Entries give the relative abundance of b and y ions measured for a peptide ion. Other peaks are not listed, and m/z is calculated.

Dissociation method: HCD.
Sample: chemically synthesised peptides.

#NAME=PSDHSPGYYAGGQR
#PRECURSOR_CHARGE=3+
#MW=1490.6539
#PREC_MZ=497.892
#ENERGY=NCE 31
m/e|Intensity|ion
175.119|101|y(1)
185.092|47|b(2)
244.632|52|y(5) 2+
303.178|18|y(2)
311.135|20|b(6) 2+
326.164|71|y(6) 2+
339.646|79|b(7) 2+
360.199|93|y(3)
417.220|789|y(4)
421.177|159|b(8) 2+
437.178|55|b(4)
484.733|84|y(9) 2+
488.258|999|y(5)
502.709|82|b(9) 2+
524.210|173|b(5)
651.321|359|y(6)
654.292|27|y(12) 2+
678.284|170|b(7)
814.384|57|y(7)
841.348|308|b(8)
871.406|64|y(8)
968.458|44|y(9)
1004.411|50|b(9)

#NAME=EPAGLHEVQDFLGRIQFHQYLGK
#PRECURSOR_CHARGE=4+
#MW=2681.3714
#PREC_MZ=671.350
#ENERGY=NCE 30
m/e|Intensity|ion
147.113|178|y(1)
204.134|280|y(2)
227.103|47|b(2)
317.218|136|y(3)
373.203|112|y(6) 2+
446.737|27|y(7) 2+
480.282|174|y(4)
487.277|90|y(12) 3+
536.300|608|y(13) 3+
567.309|30|y(9) 2+
574.642|156|y(14) 3+
608.340|283|y(5)
617.328|110|y(15) 3+
650.351|94|y(16) 3+
673.870|939|y(11) 2+
692.353|75|b(18) 3+
730.412|926|y(12) 2+
739.052|564|y(18) 3+
745.399|127|y(6)
776.746|45|y(19) 3+
795.754|240|y(20) 3+
803.946|549|y(13) 2+
819.433|322|y(21) 3+
833.415|81|b(8)
846.096|96|b(22) 3+
851.784|57|y(22) 3+
861.460|999|y(14) 2+
892.468|58|y(7)
925.489|262|y(15) 2+
975.023|91|y(16) 2+
1039.545|89|y(17) 2+

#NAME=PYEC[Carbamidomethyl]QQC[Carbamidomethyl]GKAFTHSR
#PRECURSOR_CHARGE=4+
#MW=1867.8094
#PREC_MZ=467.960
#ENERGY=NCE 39
m/e|Intensity|ion
175.119|601|y(1)
200.109|146|y(3) 2+
261.123|603|b(2)
262.151|471|y(2)
359.685|79|y(6) 2+
390.166|340|b(3)
399.210|569|y(3)
452.243|73|y(8) 2+
500.258|704|y(4)
532.259|107|y(9) 2+
550.197|116|b(4)
596.288|55|y(10) 2+
647.326|758|y(5)
718.363|999|y(6)
846.458|82|y(7)
903.480|250|y(8)
1063.510|147|y(9)

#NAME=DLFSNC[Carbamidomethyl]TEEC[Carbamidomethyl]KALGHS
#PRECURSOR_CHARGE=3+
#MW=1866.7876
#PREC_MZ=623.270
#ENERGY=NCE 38
m/e|Intensity|ion
106.050|211|y(1)
207.111|394|y(4) 2+
229.118|999|b(2)
243.109|643|y(2)
300.130|659|y(3)
376.187|92|b(3)
386.692|40|y(7) 2+
413.214|319|y(4)
451.213|32|y(8) 2+
484.251|400|y(5)
515.735|61|y(9) 2+
566.259|88|y(10) 2+
612.346|217|y(6)
646.274|263|y(11) 2+
703.295|104|y(12) 2+
746.811|130|y(13) 2+
772.377|310|y(7)
901.420|271|y(8)
1030.462|230|y(9)
1131.510|248|y(10)

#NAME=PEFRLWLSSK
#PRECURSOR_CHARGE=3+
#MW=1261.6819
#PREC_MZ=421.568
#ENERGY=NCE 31
m/e|Intensity|ion
147.113|405|y(1)
227.103|88|b(2)
234.145|244|y(2)
321.177|176|y(3)
322.182|105|b(5) 2+
415.221|126|b(6) 2+
518.801|514|y(8) 2+
583.322|999|y(9) 2+
829.436|115|b(6)